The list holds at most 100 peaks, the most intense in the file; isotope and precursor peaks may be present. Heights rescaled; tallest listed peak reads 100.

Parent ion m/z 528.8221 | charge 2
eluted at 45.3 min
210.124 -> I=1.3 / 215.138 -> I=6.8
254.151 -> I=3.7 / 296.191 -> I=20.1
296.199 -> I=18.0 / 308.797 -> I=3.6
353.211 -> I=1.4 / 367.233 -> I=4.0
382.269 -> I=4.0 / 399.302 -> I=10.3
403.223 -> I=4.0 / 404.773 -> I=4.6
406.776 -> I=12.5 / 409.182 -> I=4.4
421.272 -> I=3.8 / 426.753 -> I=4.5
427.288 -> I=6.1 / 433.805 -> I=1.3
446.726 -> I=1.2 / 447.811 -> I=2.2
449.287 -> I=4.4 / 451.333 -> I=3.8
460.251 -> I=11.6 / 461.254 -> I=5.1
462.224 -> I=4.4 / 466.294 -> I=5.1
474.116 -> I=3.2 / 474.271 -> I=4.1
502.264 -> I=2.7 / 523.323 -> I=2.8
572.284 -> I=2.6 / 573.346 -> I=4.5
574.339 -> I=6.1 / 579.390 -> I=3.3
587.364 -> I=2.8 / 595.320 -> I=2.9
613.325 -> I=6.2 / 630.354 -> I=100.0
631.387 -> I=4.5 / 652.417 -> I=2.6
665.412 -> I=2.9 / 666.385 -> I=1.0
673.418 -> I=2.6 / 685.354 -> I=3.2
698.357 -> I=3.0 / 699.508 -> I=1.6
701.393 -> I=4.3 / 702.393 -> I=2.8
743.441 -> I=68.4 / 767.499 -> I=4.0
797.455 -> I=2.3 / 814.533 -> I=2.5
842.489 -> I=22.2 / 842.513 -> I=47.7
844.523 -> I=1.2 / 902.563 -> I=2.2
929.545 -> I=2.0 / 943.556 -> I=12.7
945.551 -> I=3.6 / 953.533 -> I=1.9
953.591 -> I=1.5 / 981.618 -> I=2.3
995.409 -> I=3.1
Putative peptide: ILSLGLVADR
Conf.: secure
PTMs: none
Chemical formula: C47H85N13O14
Precursor mass error: -4.0 ppm
Cleavages seen: 6 of 9
Measured neutral mass: 1055.630 Da
Order taken from the database: L2-S3, V7-A8, D9-R10
Interpreted peaks: 296.199 b3-H2O; 427.288 b4; 460.251 y4; 461.254 y4 13C; 466.294 b5-H2O; 573.346 y5; 579.390 b6-H2O; 613.325 y6-NH3; 630.354 y6; 743.441 y7; 767.499 b8; 943.556 y9

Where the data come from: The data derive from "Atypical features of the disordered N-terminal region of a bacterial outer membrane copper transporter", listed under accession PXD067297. Organism of origin: Caulobacter vibrioides NA1000. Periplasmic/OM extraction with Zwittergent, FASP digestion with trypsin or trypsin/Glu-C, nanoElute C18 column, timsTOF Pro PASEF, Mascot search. Conditions of this sample: strain: NA1000; medium: PYE. Cleavage enzyme: trypsin. Spectrometer: timsTOF Pro.